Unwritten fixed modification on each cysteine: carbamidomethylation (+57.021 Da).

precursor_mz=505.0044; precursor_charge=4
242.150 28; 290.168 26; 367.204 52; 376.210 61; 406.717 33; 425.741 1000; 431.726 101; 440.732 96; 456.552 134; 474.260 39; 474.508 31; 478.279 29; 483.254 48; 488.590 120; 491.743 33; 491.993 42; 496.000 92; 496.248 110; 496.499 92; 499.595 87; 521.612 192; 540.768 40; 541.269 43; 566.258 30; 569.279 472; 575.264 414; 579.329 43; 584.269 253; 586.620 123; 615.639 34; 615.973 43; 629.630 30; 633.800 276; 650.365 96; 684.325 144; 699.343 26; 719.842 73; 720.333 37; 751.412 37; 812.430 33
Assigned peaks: b2 at 242.150; b5^2 at 290.168; b7-H2O^2 at 367.204; b7^2 at 376.210; y6^2 at 425.741; b8-H2O^2 at 431.726; b8^2 at 440.732; y11^3 at 456.552; b4 at 478.279; y7^2 at 483.254; y8^2 at 540.768; y8^2 M+1 at 541.269; y9^2 at 569.279; b11-H2O^2 at 575.264; b5 at 579.329; b11^2 at 584.269; b12^2 at 633.800; b6 at 650.365; y11^2 at 684.325; y12^2 at 719.842; b7 at 751.412
First choice: LQHVTATEGDDVRFLCR (prob. 99%)
Molecular formula: C85H137N27O28S
Theoretical neutral mass: 2015.9847 Da
Mass error: +1.9 ppm
Explained intensity: 74%
Bonds covered: 10 of 16
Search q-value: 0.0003
From protein: Leucine-rich repeat and immunoglobulin-like domain-containing nogo receptor-interacting protein 3 (Lingo3, Q6GQU6)
Residues: 413-429
Neutral mass: 2015.988 Da

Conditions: Sampled organism(s): Mus musculus. Conditions of this sample: run type: fraction series; strain: C57BL/6; material: cerebellum; extract: synaptosome fraction; treatment: DSSO cross-linking; fraction: SCX fraction 19. Proteins were proteolysed with trypsin. MS instrument: LTQ Orbitrap Elite | fragmentation: CID.